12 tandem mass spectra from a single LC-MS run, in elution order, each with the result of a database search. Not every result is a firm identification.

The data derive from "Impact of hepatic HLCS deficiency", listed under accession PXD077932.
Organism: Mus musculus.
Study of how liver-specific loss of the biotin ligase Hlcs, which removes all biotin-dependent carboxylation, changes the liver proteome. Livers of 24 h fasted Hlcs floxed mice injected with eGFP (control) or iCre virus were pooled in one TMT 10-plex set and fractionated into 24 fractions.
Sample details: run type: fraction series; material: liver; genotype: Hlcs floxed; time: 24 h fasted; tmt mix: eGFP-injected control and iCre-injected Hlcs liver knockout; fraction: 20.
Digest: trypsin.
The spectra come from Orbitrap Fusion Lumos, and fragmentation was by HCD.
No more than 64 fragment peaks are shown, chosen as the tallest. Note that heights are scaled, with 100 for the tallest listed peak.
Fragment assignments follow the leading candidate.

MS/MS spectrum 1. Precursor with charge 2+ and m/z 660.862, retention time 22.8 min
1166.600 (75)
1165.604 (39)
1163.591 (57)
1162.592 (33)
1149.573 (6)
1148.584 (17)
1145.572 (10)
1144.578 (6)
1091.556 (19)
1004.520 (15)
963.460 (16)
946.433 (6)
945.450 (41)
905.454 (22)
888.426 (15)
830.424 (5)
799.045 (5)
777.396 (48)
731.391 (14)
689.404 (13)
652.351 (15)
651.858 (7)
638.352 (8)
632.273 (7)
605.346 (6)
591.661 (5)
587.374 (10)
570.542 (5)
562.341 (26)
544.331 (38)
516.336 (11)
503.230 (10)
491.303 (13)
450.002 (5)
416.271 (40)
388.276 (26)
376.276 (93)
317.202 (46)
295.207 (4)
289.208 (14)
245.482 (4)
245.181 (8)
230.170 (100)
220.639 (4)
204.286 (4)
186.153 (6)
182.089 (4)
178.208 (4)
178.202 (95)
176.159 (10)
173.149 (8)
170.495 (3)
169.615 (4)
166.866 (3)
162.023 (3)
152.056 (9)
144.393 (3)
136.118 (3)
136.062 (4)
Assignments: y1 at 376.28, y2 at 491.30, y3 at 605.35, y5 at 777.40, y6 at 905.45, y7 at 1004.52, b1 at 317.20, b2 at 416.27, b3 at 544.33, b6 at 830.42, b7 at 945.45, y6-NH3 at 888.43, a1 at 289.21, a2 at 388.28, a3 at 516.34, parent-H2O++ at 651.86, parent-NH3++ at 652.35, whole tag at 230.17
Call: [TMT6plex]-SVQN[Deamidated]GNDK[TMT6plex]
How sure: fair, 80%
Alternative assignments: [TMT6plex]-SVQNGN[Deamidated]DK[TMT6plex], speculative, 5%
The doubt is over which residue is modified.
Protein match: Aftiphilin (Aftph, Q80WT5); Neutral mass: 1319.709 Da

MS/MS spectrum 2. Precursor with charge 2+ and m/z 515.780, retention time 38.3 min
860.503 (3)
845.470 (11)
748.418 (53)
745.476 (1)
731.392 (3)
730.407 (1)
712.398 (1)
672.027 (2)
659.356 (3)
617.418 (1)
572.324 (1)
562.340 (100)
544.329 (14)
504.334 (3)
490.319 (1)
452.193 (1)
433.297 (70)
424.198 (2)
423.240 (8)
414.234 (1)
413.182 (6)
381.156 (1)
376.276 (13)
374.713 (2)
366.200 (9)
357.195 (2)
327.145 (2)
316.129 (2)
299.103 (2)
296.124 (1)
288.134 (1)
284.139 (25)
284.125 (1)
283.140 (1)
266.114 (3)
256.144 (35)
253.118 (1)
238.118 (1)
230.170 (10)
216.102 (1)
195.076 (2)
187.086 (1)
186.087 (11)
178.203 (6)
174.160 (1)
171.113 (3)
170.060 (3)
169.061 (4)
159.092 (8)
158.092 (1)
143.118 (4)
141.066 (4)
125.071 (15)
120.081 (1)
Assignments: y1 at 376.28, y2 at 433.30, y3 at 562.34, y4 at 748.42, y4++ at 374.71, y5 at 845.47, y5++ at 423.24, b2 at 186.09, b3 at 283.14, y3-H2O at 544.33, y4-H2O at 730.41, y4-NH3 at 731.39, y4-NH3++ at 366.20, y5-H2O++ at 414.23, b2-NH3 at 169.06, b3-NH3 at 266.11, b4-NH3 at 452.19, a2 at 158.09, internal-PW-CO at 256.14, internal-PW at 284.14, internal-WE-CO at 288.13, internal-WE at 316.13, internal-PWE at 413.18, W immonium at 159.09, whole tag at 230.17
Call: ANPWEGK[TMT6plex]
How sure: firm, 98%
Mods: a TMT 6/10/11-plex tag on K7; Share of listed intensity explained: 85%; Backbone bonds with an ion: 5 of 6; Protein match: Aflatoxin B1 aldehyde reductase member 2 (Akr7a2, Q8CG76); Neutral mass: 1029.545 Da; Order not shown by the fragments: A1-N2

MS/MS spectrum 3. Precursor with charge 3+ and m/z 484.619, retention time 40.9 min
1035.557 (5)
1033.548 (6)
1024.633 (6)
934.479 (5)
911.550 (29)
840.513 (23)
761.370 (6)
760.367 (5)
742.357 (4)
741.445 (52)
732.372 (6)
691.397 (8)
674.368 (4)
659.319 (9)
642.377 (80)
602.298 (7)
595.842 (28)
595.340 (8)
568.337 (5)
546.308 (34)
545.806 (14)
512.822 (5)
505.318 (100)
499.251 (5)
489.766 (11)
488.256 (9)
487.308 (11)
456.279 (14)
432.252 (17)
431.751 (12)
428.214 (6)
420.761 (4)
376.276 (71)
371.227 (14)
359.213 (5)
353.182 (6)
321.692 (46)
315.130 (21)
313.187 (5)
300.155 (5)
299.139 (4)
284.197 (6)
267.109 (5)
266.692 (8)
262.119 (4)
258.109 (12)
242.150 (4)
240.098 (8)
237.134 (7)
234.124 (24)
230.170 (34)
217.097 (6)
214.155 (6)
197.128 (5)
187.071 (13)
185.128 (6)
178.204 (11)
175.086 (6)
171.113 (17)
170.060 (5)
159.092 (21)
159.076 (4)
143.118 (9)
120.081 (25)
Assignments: y1 at 376.28, y2 at 505.32, y3 at 642.38, y3++ at 321.69, y4 at 741.45, y4++ at 371.23, y5 at 840.51, y5++ at 420.76, y6 at 911.55, y6++ at 456.28, y7 at 1024.63, y7++ at 512.82, b2 at 171.11, b3 at 300.16, b4 at 428.21, y2-H2O at 487.31, y8-NH3++ at 568.34, a2 at 143.12, internal-GE-CO at 159.08, internal-IA at 185.13, internal-GE at 187.07, internal-QI-CO at 214.16, internal-VH at 237.13, internal-EQ-H2O at 240.10, internal-QI at 242.15, internal-EQ at 258.11, internal-HE at 267.11, internal-IAV at 284.20, internal-QIA at 313.19, internal-GEQ at 315.13, whole tag at 230.17
Call: LGEQIAVVHEK[TMT6plex]
How sure: firm, 99%
Mods: a TMT 6/10/11-plex tag on K11; Share of listed intensity explained: 65%; Backbone bonds with an ion: 9 of 10; Protein match: Utrophin (Utrn, E9Q6R7); Neutral mass: 1450.835 Da; Order not shown by the fragments: L1-G2

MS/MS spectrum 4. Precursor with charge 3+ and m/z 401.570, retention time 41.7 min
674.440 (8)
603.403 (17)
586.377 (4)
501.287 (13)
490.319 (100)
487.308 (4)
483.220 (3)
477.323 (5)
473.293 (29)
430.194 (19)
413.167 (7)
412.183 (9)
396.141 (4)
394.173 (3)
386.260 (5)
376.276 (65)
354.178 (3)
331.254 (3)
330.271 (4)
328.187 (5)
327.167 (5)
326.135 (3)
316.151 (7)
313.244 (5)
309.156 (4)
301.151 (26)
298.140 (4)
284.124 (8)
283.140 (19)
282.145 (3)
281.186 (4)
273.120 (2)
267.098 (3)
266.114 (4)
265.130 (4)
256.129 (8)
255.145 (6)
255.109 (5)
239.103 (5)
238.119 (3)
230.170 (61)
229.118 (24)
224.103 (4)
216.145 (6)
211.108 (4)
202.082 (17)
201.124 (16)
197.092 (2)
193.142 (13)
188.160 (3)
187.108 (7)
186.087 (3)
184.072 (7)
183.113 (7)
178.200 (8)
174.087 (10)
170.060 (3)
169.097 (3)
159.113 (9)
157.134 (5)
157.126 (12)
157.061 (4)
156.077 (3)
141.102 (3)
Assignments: y1 at 376.28, y2 at 490.32, y3 at 603.40, y4 at 674.44, b2 at 202.08, b3 at 301.15, b4 at 430.19, y2-NH3 at 473.29, y3-NH3 at 586.38, b2-H2O at 184.07, b3-H2O at 283.14, b3-NH3 at 284.12, b4-H2O at 412.18, b4-NH3 at 413.17, a2 at 174.09, internal-SV-CO at 159.11, internal-SV-H2O at 169.10, internal-SV at 187.11, internal-VE-CO at 201.12, internal-VE-H2O at 211.11, internal-VE at 229.12, internal-SVE-H2O at 298.14, internal-SVE at 316.15, internal-VEV at 328.19, whole tag at 230.17
Call: NSVEVALNK[TMT6plex]
How sure: firm, 99%
Mods: a TMT 6/10/11-plex tag on K9; Share of listed intensity explained: 72%; Backbone bonds with an ion: 7 of 8; Protein match: Tyrosine--tRNA ligase, cytoplasmic (Yars1, Q91WQ3); Neutral mass: 1201.688 Da; Order not shown by the fragments: N1-S2

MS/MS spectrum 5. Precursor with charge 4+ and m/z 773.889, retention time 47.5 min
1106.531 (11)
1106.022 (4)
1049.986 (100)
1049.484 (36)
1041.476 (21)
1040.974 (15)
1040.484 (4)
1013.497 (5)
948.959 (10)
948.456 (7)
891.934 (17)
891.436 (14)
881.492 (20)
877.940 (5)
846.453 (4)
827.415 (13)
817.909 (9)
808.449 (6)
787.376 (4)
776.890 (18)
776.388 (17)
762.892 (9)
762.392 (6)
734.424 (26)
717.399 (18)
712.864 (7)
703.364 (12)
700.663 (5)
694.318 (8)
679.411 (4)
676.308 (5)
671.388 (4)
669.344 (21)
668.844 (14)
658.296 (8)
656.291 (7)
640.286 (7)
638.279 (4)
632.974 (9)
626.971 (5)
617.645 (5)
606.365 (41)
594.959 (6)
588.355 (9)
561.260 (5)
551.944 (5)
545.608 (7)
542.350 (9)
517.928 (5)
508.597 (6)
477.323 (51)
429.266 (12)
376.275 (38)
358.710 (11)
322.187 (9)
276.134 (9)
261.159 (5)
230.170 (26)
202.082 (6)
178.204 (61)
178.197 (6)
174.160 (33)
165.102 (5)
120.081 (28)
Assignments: y1 at 376.28, y2 at 477.32, y3 at 606.37, y4 at 734.42, y5 at 881.49, b2 at 429.27, b3 at 542.35, b4 at 679.41, b5 at 808.45, b9++ at 668.84, b11++ at 776.39, b11+++ at 517.93, b13++ at 891.44, b14++ at 948.46, b16++ at 1049.48, b17++ at 1106.02, y3-H2O at 588.36, y4-NH3 at 717.40, y4-H2O++ at 358.71, b12-H2O++ at 817.91, b16-H2O++ at 1040.48, b16-NH3++ at 1040.97, internal-NS at 202.08, internal-IF at 261.16, internal-FQ at 276.13, F immonium at 120.08, whole tag at 230.17, b9++ M+1 at 669.34, b11++ M+1 at 776.89, b13++ M+1 at 891.93, b14++ M+1 at 948.96, b16-NH3++ M+1 at 1041.48, b16++ M+1 at 1049.99, b17++ M+1 at 1106.53
Call: [TMT6plex]-AQLHEERQDSQTENSDIFQETK[TMT6plex] at M+1
How sure: firm, 99%
Mods: a TMT 6/10/11-plex tag on the N-terminus and a TMT 6/10/11-plex tag on K22; Share of listed intensity explained: 70%; Backbone bonds with an ion: 14 of 21; Protein match: Thyroid hormone receptor interactor 11 (Trip11, B2RY51); Neutral mass: 3091.527 Da (M+1 peak); Order not shown by the fragments: A1-Q2, E6-D9, S10-Q11, T12-E13, S15-D16

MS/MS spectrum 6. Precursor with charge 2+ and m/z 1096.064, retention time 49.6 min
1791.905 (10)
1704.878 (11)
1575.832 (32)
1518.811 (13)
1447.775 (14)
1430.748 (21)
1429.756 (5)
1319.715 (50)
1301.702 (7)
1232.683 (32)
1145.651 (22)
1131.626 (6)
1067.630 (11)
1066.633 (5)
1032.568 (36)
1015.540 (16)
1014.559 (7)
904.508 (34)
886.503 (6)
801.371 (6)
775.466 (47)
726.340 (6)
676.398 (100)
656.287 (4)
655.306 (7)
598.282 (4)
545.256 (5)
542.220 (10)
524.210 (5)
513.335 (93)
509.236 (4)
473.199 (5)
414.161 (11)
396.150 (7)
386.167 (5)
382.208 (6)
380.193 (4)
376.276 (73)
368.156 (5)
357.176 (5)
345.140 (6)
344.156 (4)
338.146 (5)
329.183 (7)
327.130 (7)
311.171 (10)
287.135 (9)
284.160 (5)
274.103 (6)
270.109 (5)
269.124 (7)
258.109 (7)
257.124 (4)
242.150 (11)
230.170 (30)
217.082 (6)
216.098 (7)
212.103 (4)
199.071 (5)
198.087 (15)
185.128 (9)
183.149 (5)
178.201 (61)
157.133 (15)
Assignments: y1 at 376.28, y2 at 513.34, y3 at 676.40, y4 at 775.47, y5 at 904.51, y6 at 1032.57, y7 at 1145.65, y8 at 1232.68, y9 at 1319.72, y10 at 1447.78, y11 at 1518.81, y12 at 1575.83, y13 at 1704.88, y14 at 1791.91, b2 at 185.13, b3 at 242.15, b4 at 329.18, y5-H2O at 886.50, y6-H2O at 1014.56, y6-NH3 at 1015.54, y9-H2O at 1301.70, y10-H2O at 1429.76, y10-NH3 at 1430.75, b4-H2O at 311.17, b5-H2O at 382.21, b7-H2O at 598.28, b8-H2O at 655.31, b9-H2O at 726.34, a2 at 157.13, internal-QS-H2O at 198.09, internal-SE-H2O at 199.07, internal-QS at 216.10, internal-SE at 217.08, internal-GAQ at 257.12, internal-QE at 258.11, internal-AQS-H2O at 269.12, internal-SEG at 274.10, internal-AQS at 287.14, internal-GAQS at 344.16, internal-ASEG at 345.14, internal-QEV at 357.18, internal-EGAQ at 386.17, whole tag at 230.17
Call: AIGSASEGAQSSLQEVYHK[TMT6plex]
How sure: firm, 99%
Mods: a TMT 6/10/11-plex tag on K19; Share of listed intensity explained: 82%; Backbone bonds with an ion: 17 of 18; Protein match: Proteasome subunit alpha type-5 (Psma5, Q9Z2U1); Neutral mass: 2190.113 Da; Order not shown by the fragments: A1-I2

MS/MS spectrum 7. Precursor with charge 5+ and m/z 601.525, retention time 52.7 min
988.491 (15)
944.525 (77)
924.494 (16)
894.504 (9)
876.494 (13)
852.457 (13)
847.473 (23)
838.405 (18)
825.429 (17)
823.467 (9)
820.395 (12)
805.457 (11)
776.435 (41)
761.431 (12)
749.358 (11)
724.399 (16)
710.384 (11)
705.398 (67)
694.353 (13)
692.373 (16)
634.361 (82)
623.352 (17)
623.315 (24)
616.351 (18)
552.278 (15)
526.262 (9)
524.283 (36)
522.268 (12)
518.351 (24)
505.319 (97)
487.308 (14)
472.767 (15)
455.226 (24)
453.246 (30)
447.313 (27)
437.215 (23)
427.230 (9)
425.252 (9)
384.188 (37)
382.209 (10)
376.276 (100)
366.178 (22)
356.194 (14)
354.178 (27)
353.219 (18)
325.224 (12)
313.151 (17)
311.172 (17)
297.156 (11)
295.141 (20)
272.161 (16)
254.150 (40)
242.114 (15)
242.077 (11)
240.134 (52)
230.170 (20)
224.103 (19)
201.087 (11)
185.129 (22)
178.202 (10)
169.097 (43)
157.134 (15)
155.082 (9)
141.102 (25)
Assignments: y1 at 376.28, y2 at 505.32, y3 at 634.36, y4 at 705.40, y5 at 776.44, y6 at 847.47, y7 at 944.53, y7++ at 472.77, b2 at 185.13, b3 at 272.16, b9 at 724.40, b10 at 823.47, b11 at 894.50, y2-H2O at 487.31, y3-H2O at 616.35, b3-H2O at 254.15, b4-H2O at 353.22, b10-H2O at 805.46, b11-H2O at 876.49, a2 at 157.13, internal-PA-CO at 141.10, internal-PG at 155.08, internal-PA at 169.10, internal-AE at 201.09, internal-PGS-H2O at 224.10, internal-AAP at 240.13, internal-PGS at 242.11, internal-AAPG at 297.16, internal-AAPA at 311.17, internal-APGS at 313.15, internal-PAGGA at 354.18, internal-PGSAA at 384.19, internal-PAGGAV at 453.25, internal-PAAGSA at 455.23, whole tag at 230.17
Call: LASVPAGGAVAVSAAPGSAAPAAGSAPAAAEEK[TMT6plex]
How sure: good, 90%
Mods: a TMT 6/10/11-plex tag on K33; Share of listed intensity explained: 70%; Backbone bonds with an ion: 12 of 32; Neutral mass: 3002.589 Da; Order not shown by the fragments: L1-A2, V4-A9, V12-A26

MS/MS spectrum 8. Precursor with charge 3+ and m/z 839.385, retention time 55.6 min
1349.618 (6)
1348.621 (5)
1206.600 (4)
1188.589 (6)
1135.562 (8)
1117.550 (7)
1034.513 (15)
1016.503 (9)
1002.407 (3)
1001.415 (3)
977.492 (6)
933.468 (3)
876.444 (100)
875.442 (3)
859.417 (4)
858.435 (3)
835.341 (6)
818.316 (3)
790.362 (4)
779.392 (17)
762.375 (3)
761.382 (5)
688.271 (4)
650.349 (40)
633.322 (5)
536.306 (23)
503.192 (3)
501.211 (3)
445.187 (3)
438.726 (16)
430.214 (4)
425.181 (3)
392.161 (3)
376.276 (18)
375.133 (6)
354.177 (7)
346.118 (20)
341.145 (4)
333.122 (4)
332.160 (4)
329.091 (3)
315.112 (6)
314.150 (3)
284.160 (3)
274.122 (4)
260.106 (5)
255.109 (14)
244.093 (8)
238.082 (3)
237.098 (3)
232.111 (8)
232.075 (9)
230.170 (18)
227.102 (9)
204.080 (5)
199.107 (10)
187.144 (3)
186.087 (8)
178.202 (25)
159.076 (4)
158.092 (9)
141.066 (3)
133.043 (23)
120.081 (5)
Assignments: y1 at 376.28, y2 at 536.31, y3 at 650.35, y4 at 779.39, y5 at 876.44, y5++ at 438.73, y6 at 977.49, y7 at 1034.51, y8 at 1135.56, y9 at 1206.60, b2 at 186.09, b3 at 346.12, b4 at 445.19, b6 at 688.27, b7 at 835.34, y3-NH3 at 633.32, y4-H2O at 761.38, y5-H2O at 858.44, y5-NH3 at 859.42, y5-NH3++ at 430.21, y7-H2O at 1016.50, y8-H2O at 1117.55, y9-H2O at 1188.59, y10-H2O at 1348.62, b3-NH3 at 329.09, b7-NH3 at 818.32, a2 at 158.09, internal-TG-H2O at 141.07, internal-TG at 159.08, internal-TP at 199.11, internal-AC[Carbamidomethyl]-CO at 204.08, internal-PE at 227.10, internal-AC[Carbamidomethyl] at 232.08, internal-C[Carbamidomethyl]V-CO at 232.11, internal-DQ at 244.09, internal-C[Carbamidomethyl]V at 260.11, internal-LC[Carbamidomethyl] at 274.12, internal-C[Carbamidomethyl]AT-H2O at 315.11, internal-C[Carbamidomethyl]AT at 333.12, internal-PEN at 341.15, internal-C[Carbamidomethyl]VD at 375.13, internal-C[Carbamidomethyl]VDQ at 503.19, F immonium at 120.08, C(cam) immonium at 133.04, whole tag at 230.17, y10-H2O M+1 at 1349.62
Call: NAC[Carbamidomethyl]VDQFTTLC[Carbamidomethyl]ATGTPENC[Carbamidomethyl]K[TMT6plex]
How sure: firm, 99%
Mods: carbamidomethylation on C3, carbamidomethylation on C11, carbamidomethylation on C19 and a TMT 6/10/11-plex tag on K20; Share of listed intensity explained: 84%; Backbone bonds with an ion: 14 of 19; Protein match: Xanthine dehydrogenase/oxidase (Xdh, Q00519); Neutral mass: 2515.133 Da; Order not shown by the fragments: N1-A2, D5-Q6, T8-C11

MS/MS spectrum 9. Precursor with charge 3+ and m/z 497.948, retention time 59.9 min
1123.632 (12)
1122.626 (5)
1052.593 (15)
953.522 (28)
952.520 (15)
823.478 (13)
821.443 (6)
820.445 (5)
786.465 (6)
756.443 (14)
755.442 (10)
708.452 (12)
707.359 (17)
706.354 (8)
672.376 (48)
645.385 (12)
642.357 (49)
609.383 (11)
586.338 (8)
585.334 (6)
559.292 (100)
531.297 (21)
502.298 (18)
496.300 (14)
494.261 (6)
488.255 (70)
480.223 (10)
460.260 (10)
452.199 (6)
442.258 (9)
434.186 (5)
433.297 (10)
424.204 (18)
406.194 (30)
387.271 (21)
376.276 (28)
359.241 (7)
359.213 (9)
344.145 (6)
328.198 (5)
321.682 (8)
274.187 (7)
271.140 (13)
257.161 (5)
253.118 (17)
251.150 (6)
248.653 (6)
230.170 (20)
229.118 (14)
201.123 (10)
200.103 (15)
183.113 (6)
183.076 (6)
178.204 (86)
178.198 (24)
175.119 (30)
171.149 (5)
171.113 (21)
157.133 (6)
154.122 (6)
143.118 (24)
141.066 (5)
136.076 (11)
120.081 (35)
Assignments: y1 at 175.12, y2 at 274.19, y3 at 387.27, y4 at 502.30, y6 at 706.35, b1 at 359.21, b2 at 488.26, b3 at 559.29, b4 at 672.38, y2-NH3 at 257.16, y5-CH4SO at 585.33, y6-CH4SO at 642.36, y7-CH4SO at 755.44, a2 at 460.26, a3 at 531.30, whole tag at 230.17, y5-CH4SO M+1 at 586.34, y6 M+1 at 707.36, y7-CH4SO M+1 at 756.44
Call: [TMT6plex]-EEALLGM[Oxidation]DLVR at M+1
How sure: good, 90%
Mods: a TMT 6/10/11-plex tag on the N-terminus and oxidation on M7; Share of listed intensity explained: 43%; Backbone bonds with an ion: 9 of 10; Protein match: Secernin-3 (Scrn3, Q3TMH2); Neutral mass: 1490.822 Da (M+1 peak); Order not shown by the fragments: G6-M7

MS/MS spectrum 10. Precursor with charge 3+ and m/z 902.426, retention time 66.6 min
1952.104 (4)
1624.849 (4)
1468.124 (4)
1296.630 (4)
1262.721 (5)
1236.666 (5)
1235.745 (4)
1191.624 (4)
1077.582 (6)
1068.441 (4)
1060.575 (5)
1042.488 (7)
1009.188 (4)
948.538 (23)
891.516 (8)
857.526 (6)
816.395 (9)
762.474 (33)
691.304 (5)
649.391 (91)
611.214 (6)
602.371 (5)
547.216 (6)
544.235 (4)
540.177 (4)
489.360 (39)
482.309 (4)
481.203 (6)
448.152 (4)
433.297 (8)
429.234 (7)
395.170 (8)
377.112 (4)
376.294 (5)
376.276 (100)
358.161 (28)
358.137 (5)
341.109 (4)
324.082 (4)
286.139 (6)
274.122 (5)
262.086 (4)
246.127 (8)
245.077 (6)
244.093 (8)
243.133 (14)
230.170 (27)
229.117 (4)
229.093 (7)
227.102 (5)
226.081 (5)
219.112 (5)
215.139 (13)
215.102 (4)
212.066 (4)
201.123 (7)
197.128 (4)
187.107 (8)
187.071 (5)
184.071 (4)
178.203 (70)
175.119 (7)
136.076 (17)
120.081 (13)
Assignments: y1 at 376.28, y2 at 489.36, y3 at 649.39, y4 at 762.47, y5 at 891.52, y6 at 948.54, y7 at 1077.58, y8 at 1191.62, b2 at 243.13, b3 at 358.16, a2 at 215.14, internal-AD at 187.07, internal-SV at 187.11, internal-DV at 215.10, internal-NE-H2O at 226.08, internal-NN at 229.09, internal-NE at 244.09, internal-ED at 245.08, internal-IC[Carbamidomethyl]-CO at 246.13, internal-M[Oxidation]N at 262.09, internal-IC[Carbamidomethyl] at 274.12, internal-DVA at 286.14, internal-NNE at 358.14, internal-DM[Oxidation]N at 377.11, internal-ADM[Oxidation]N at 448.15, internal-DM[Oxidation]NY at 540.18, F immonium at 120.08, Y immonium at 136.08, whole tag at 230.17
Call: LEDVADM[Oxidation]NYFSVNNEGEIC[Carbamidomethyl]IK[TMT6plex]
How sure: firm, 99%
Mods: oxidation on M7, carbamidomethylation on C19 and a TMT 6/10/11-plex tag on K21; Share of listed intensity explained: 67%; Backbone bonds with an ion: 10 of 20; Protein match: Long-chain-fatty-acid--CoA ligase 5 (Acsl5, Q8JZR0); Neutral mass: 2704.256 Da; Order not shown by the fragments: L1-E2, V4-N13

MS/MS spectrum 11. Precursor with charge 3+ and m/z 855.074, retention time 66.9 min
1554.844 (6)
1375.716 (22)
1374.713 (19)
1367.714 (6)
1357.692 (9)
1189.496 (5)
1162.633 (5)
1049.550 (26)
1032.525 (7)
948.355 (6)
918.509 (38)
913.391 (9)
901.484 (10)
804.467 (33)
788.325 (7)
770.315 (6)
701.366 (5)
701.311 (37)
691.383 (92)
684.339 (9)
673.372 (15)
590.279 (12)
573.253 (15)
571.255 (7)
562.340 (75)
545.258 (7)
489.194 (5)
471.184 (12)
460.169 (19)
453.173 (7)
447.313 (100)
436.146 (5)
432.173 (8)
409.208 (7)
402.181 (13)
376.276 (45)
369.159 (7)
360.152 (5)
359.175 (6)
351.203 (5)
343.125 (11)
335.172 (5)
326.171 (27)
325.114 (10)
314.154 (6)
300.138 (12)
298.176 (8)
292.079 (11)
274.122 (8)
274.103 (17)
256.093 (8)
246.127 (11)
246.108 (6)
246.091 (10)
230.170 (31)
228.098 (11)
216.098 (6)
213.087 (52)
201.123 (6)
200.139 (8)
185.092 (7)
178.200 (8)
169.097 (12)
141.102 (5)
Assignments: y1 at 376.28, y2 at 447.31, y3 at 562.34, y4 at 691.38, y5 at 804.47, y6 at 918.51, y7 at 1049.55, y8 at 1162.63, y10 at 1374.71, b3 at 274.10, b5 at 489.19, b8 at 788.33, b9 at 948.36, b11 at 1189.50, y4-H2O at 673.37, y6-NH3 at 901.48, y7-NH3 at 1032.53, y10-NH3 at 1357.69, b3-H2O at 256.09, b4-H2O at 343.13, b5-H2O at 471.18, b8-H2O at 770.32, a3 at 246.11, internal-PA-CO at 141.10, internal-PA at 169.10, internal-PD-CO at 185.09, internal-PD at 213.09, internal-SQ at 216.10, internal-MN at 246.09, internal-C[Carbamidomethyl]L-CO at 246.13, internal-C[Carbamidomethyl]L at 274.12, internal-MC[Carbamidomethyl] at 292.08, internal-PAM at 300.14, internal-PDI at 326.17, internal-IMN at 359.18, internal-C[Carbamidomethyl]LQ at 402.18, internal-PAMC[Carbamidomethyl] at 460.17, internal-PDIMN at 571.26, internal-PAMC[Carbamidomethyl]L at 573.25, internal-PDIMNL at 684.34, internal-PAMC[Carbamidomethyl]LQ at 701.31, whole tag at 230.17, y10 M+1 at 1375.72
Call: DGTSQPAMC[Carbamidomethyl]LQPDIMNLEDAK[TMT6plex]
How sure: firm, 99%
Mods: carbamidomethylation on C9 and a TMT 6/10/11-plex tag on K21; Share of listed intensity explained: 85%; Backbone bonds with an ion: 13 of 20; Protein match: Pyrethroid hydrolase Ces2a (Ces2a, Q8QZR3); Neutral mass: 2562.200 Da; Order not shown by the fragments: D1-T3, S4-Q5, P6-M8, L10-Q11, P12-D13

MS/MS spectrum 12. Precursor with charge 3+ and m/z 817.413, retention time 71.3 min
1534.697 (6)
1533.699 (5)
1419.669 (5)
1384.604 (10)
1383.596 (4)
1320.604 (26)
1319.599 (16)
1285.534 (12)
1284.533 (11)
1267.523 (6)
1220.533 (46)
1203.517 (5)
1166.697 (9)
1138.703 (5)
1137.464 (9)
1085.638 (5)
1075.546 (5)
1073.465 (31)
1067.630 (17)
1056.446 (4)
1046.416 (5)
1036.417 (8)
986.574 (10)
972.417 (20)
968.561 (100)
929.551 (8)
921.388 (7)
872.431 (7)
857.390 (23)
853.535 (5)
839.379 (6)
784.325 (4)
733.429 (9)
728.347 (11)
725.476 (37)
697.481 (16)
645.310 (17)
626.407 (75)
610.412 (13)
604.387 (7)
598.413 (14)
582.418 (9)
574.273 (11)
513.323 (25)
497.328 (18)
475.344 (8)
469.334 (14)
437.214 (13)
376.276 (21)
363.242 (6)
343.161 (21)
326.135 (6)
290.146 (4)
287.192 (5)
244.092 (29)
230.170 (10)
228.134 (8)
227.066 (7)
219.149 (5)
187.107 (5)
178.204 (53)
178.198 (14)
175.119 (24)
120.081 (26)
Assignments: y1 at 175.12, y2 at 290.15, y3 at 437.21, y4 at 574.27, y5 at 645.31, y7 at 921.39, y8 at 1036.42, y9 at 1137.46, y10 at 1284.53, y11 at 1383.60, b1 at 287.19, b3 at 513.32, b4 at 626.41, b5 at 725.48, b6 at 853.54, b7 at 968.56, b8 at 1067.63, b9 at 1166.70, y6-CH4SO at 728.35, y7-CH4SO at 857.39, y8-CH4SO at 972.42, y9-CH4SO at 1073.47, y10-CH4SO at 1220.53, y11-CH4SO at 1319.60, y13-CH4SO at 1533.70, a4 at 598.41, a5 at 697.48, a9 at 1138.70, internal-VQ at 228.13, internal-QD at 244.09, internal-VQD at 343.16, F immonium at 120.08, whole tag at 230.17, y10 M+1 at 1285.53, y13-CH4SO M+1 at 1534.70
Call: [TMT6plex]-GP[Oxidation]LLVQDVVFTDEM[Oxidation]AHFDR
How sure: fair, 70%
Neutral mass: 2449.217 Da